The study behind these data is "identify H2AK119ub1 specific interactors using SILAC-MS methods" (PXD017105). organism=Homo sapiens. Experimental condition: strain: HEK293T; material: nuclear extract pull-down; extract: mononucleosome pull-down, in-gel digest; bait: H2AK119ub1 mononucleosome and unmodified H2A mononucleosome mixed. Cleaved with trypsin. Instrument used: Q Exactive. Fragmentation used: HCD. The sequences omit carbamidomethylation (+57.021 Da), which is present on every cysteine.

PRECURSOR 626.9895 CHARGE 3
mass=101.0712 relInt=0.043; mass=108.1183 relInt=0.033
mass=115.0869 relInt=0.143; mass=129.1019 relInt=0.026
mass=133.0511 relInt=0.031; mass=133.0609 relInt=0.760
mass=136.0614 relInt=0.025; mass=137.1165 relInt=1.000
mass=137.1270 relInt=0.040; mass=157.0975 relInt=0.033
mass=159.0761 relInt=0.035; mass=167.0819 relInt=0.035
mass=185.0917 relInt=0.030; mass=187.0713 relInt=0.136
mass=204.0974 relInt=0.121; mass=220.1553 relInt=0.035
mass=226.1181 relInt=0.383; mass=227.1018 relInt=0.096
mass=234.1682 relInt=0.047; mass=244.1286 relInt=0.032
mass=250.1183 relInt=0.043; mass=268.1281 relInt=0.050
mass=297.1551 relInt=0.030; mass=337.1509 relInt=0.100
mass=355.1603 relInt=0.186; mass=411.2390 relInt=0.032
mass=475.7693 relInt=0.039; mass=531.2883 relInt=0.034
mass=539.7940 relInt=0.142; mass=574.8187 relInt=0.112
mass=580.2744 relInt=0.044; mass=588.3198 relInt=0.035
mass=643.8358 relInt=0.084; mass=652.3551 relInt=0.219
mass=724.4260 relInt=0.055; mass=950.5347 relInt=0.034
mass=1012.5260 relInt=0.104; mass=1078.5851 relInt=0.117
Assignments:
133.0609  y(1)
204.0974  y(2)
234.1682  b(2)
724.4260  b(6)
411.2390  b(7)(2+)
950.5347  b(8)
475.7693  b(8)(2+)
1078.5851  b(9)
539.7940  b(9)(2+)
588.3198  b(10)(2+)
652.3551  b(11)(2+)
187.0713  y(2)-NH3
531.2883  b(9)-NH3(2+)
643.8358  b(11)-NH3(2+)
157.0975  internal PS-CO
159.0761  internal SA
167.0819  internal PS-H2O
185.0917  internal PS
226.1181  internal PQ
227.1018  internal EP
337.1509  internal EPQ-H2O
355.1603  internal EPQ
580.2744  internal PQPEQ
101.0712  Q immonium
Match: K(+8)PK(+8)EPQPEQPQPSTSAN (99%)
Calculated mass: 1877.9454 Da; Intensity explained: 62%; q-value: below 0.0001; Taxon: Homo sapiens; Observed mass: 1877.947 Da; Residues the ladder does not order: K1-P2, K3-Q6, P12-S15